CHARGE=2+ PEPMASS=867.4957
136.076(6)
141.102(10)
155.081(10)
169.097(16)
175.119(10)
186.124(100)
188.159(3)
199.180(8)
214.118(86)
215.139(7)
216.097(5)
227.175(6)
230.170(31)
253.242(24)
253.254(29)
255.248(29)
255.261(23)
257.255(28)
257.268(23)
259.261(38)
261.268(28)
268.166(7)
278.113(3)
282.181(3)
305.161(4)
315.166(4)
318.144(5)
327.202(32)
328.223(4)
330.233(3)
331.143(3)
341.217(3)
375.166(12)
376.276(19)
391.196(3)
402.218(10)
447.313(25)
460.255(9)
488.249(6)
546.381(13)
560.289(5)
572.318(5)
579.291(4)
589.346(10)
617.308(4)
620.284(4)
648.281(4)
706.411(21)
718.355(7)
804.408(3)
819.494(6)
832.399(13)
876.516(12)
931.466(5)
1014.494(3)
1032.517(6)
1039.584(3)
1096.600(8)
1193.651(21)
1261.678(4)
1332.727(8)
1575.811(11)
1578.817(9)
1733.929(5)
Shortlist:
#1 NVIITPGYGLC[+57.0215]VAK[+229.1629], probability 0.99
PTMs: carbamidomethylation on C11 and a TMT 6/10/11-plex tag on K14; Molecular formula: C76[13C]4H133N18[15N]O21S; Bonds covered: 11 of 13; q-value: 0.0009; Source protein: NAD(P) transhydrogenase, mitochondrial (MGAL_10B079845, A0A8B6HSX3); Position in protein: 907-920; Protein's organism: Mytilus galloprovincialis; Observed mass: 1732.977 Da; Stretches of unproven order: N1-V2, I4-T5
Peaks accounted for: 376.276 -> y1, 447.313 -> y2, 546.381 -> y3, 706.411 -> y4, 819.494 -> y5, 876.516 -> y6, 1039.584 -> y7, 1096.600 -> y8, 1193.651 -> y9, 214.118 -> b2, 327.202 -> b3, 186.124 -> a2, 155.081 -> internal PG, 199.180 -> internal II-CO, 215.139 -> internal IT, 227.175 -> internal II, 278.113 -> internal GYG, 318.144 -> internal PGY, 328.223 -> internal IIT, 331.143 -> internal GLC[+57.0215], 375.166 -> internal PGYG, 391.196 -> internal GYGL, 488.249 -> internal PGYGL, 648.281 -> internal PGYGLC[+57.0215], 136.076 -> imm. Y, 230.170 -> intact tag

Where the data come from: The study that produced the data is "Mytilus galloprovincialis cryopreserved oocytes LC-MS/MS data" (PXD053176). The sample was taken from Mytilus galloprovincialis. Sample details: material: oocytes; multiplexed conditions: seawater control, DMSO 1.5 M, ethylene glycol 1.5 M, each cryoprotectant with flash freezing or monitored slow freezing; fraction: 5. Proteins were cut into peptides with trypsin. Note that the instrument was LTQ Orbitrap Elite.